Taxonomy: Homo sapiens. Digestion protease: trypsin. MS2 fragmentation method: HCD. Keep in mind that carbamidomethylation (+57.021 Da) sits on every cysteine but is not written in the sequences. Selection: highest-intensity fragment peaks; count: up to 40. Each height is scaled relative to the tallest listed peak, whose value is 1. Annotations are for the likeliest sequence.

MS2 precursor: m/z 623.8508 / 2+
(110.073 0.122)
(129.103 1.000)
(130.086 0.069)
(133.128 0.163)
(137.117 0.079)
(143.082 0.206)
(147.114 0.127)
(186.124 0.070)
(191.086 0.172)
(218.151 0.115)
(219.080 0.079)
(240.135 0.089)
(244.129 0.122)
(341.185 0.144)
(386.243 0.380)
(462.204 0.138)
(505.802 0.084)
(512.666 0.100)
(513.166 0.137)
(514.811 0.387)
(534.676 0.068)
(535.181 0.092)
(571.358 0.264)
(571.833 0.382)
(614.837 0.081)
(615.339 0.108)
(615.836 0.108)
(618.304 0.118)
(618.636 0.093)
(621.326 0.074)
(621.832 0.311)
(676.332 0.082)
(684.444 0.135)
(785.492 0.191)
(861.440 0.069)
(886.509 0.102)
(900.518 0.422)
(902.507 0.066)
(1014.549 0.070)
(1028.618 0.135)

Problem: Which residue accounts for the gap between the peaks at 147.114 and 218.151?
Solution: Measured gap 71.037 versus residue mass 71.037: a match to alanine (A).

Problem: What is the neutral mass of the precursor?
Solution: Neutral mass = 2 × (m/z − 1.00728) = 1245.687 Da.

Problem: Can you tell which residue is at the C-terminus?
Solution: K (lysine).

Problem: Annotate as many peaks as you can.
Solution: y(1)-18 at 129.103, y(1)-17 at 130.086, internal-AA at 143.082, y(1) at 147.114, internal-GK at 186.124, a(2) at 191.086, y(2) at 218.151, b(2) at 219.080, internal-PAA at 240.135, internal-KD at 244.129, y(4) at 386.243, b(4) at 462.204, y(10)-18(2+) at 505.802, y(10)(2+) at 514.811, y(6) at 571.358, prec-18(2+) at 614.837, prec-17(2+) at 615.339, prec-17(2+) iso1 at 615.836, b(6) at 676.332, y(7) at 684.444, y(8) at 785.492, y(9) at 900.518, y(10) at 1028.618

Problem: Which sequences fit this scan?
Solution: SMKDTLGKPAAK
Reliability: 0.99